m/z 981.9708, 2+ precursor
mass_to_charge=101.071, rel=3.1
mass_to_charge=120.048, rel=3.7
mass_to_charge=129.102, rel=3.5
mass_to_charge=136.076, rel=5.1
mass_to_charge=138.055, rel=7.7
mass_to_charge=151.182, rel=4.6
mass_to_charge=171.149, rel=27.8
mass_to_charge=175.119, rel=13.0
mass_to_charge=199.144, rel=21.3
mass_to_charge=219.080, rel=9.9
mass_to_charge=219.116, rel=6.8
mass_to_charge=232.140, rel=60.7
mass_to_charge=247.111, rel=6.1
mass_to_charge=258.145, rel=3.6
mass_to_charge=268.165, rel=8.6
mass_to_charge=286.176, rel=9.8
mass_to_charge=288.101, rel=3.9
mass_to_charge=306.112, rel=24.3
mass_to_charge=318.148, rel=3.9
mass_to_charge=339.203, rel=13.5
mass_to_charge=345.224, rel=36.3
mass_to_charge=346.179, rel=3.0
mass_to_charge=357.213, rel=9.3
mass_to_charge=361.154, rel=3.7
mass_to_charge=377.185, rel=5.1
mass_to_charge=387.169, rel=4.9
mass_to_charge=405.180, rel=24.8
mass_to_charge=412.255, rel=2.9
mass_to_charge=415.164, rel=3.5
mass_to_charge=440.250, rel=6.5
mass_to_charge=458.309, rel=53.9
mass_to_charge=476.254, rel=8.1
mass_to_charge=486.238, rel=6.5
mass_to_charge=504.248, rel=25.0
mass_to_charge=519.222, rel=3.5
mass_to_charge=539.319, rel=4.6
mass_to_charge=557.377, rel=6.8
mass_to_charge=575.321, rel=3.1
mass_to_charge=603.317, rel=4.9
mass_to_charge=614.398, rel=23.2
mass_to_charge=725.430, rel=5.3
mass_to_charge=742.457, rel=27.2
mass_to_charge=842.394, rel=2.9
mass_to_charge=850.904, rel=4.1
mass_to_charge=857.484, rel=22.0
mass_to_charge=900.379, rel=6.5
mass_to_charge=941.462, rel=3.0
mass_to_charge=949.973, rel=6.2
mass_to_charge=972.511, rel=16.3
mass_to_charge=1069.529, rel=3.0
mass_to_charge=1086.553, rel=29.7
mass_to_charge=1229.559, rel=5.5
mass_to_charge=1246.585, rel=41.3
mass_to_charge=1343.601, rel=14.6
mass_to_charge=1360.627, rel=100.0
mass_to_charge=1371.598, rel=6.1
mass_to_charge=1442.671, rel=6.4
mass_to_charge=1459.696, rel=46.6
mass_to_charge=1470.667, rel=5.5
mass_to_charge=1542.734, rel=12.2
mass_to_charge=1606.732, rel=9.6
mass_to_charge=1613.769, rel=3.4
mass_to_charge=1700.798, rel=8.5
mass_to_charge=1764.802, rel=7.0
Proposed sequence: VVSAM(ox)VNC(cam)NDDQGVLLGR (prob. 0.99)
Modifications: oxidation on M5 and carbamidomethylation on C8 | Mass error: -1.5 ppm | Bond coverage: 16 of 17 | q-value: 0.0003 | Source protein: Protein-glutamine gamma-glutamyltransferase 2 (Tgm2, P21981) | Taxon: Mus musculus | Measured neutral mass: 1961.927 Da
Peaks accounted for: 1360.627 (y12), 232.140 (y2), 458.309 (y4), 1459.696 (y13), 1246.585 (y11), 345.224 (y3), 1086.553 (y10), 171.149 (a2), 742.457 (y7), 504.248 (b5), 405.180 (int VSAM(ox)), 306.112 (int SAM(ox)), 614.398 (y6), 857.484 (y8), 199.144 (b2), 972.511 (y9), 1343.601 (y12-NH3), 339.203 (b4-H2O), 175.119 (y1), 1542.734 (y14-CH4SO), 219.080 (int AM(ox)), 286.176 (b3), 1606.732 (y14), 357.213 (b4), 268.165 (b3-H2O), 1700.798 (y16-CH4SO), 476.254 (a5), 1764.802 (y16), 219.116 (int M(ox)V-CO), 557.377 (y5), 486.238 (b5-H2O), 440.250 (b5-CH4SO), 1442.671 (y13-NH3), 949.973 (precursor-CH4SO²⁺), 247.111 (int M(ox)V), 1229.559 (y11-NH3), 725.430 (y7-NH3), 603.317 (b6), 539.319 (b6-CH4SO), 318.148 (int AM(ox)V), 288.101 (int SAM(ox)-H2O), 361.154 (int M(ox)VN), 258.145 (int VSA), 1613.769 (y15-CH4SO), 101.071 (imm Q), 575.321 (a6), 1069.529 (y10-NH3)

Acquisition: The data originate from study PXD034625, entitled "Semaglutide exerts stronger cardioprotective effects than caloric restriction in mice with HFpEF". The origin of the sample is Mus musculus. Experimental condition: material: blood plasma. Digestion was done with trypsin. Precursor fragmentation: HCD.